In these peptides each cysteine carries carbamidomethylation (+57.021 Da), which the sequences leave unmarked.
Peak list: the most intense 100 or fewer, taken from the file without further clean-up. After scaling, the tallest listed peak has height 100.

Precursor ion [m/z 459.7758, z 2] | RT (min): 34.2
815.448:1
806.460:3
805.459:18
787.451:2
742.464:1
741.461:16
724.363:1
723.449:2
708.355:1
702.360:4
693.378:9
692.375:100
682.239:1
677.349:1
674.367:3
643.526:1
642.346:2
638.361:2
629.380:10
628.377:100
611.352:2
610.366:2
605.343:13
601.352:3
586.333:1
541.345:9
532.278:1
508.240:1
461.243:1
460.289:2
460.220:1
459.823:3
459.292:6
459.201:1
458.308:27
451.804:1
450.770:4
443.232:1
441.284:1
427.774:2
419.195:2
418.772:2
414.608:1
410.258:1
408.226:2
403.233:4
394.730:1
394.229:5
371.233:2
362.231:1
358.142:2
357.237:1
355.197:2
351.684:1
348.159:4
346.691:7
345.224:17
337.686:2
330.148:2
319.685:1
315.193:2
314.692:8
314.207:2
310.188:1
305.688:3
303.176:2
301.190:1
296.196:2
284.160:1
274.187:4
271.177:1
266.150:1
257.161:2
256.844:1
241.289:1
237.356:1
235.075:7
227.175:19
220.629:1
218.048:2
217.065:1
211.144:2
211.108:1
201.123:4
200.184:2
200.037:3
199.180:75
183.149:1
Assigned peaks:
199.180 a(2)
200.184 a(2) isotope
201.123 LS internal
217.065 SM(+15.99)-H2O internal
227.175 b(2)
235.075 SM(+15.99) internal
257.161 y(2)-NH3
271.177 y(5)-CH4SO 2+
274.187 y(2)
296.196 b(3)-H2O
303.176 y(5) 2+
314.207 b(3)
314.692 y(6)-CH4SO 2+
315.193 y(6)-CH4SO 2+ isotope
330.148 LSM(+15.99)-H2O internal
337.686 y(6)-H2O 2+
345.224 y(3)
346.691 y(6) 2+
348.159 LSM(+15.99) internal
371.233 y(7)-CH4SO 2+
394.229 y(7)-H2O 2+
394.730 y(7)-H2O 2+ isotope
403.233 y(7) 2+
419.195 SM(+15.99)LA internal
427.774 p-CH4SO 2+
441.284 y(4)-NH3
443.232 b(4)-H2O
450.770 p-H2O 2+
461.243 LSM(+15.99)L internal
541.345 y(5)-CH4SO
605.343 y(5)
628.377 y(6)-CH4SO
629.380 y(6)-CH4SO isotope
674.367 y(6)-H2O
692.375 y(6)
693.378 y(6) isotope
741.461 y(7)-CH4SO
742.464 y(7)-CH4SO isotope
787.451 y(7)-H2O
805.459 y(7)
806.460 y(7) isotope
Candidate sequences:
1. LLSM(+15.99)LAVR: 0.99
Modified residues: oxidation on M4; Calculated monoisotopic mass: 917.5368 Da; Precursor error: +0.2 ppm; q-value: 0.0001; From protein: J domain-containing protein (CTHT_0059270, G0SD81); Position in protein: 243-250; Organism: Chaetomium thermophilum; Measured neutral mass: 917.537 Da; Residues whose order the peaks leave open: M4-L5, V7-R8

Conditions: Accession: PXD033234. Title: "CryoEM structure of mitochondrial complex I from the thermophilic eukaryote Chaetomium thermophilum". The origin of the sample is Thermochaetoides thermophila. Sample conditions: material: purified mitochondrial complex I. The enzyme used for digestion was trypsin. Fragment spectra were generated by HCD and measured on Orbitrap Fusion Lumos.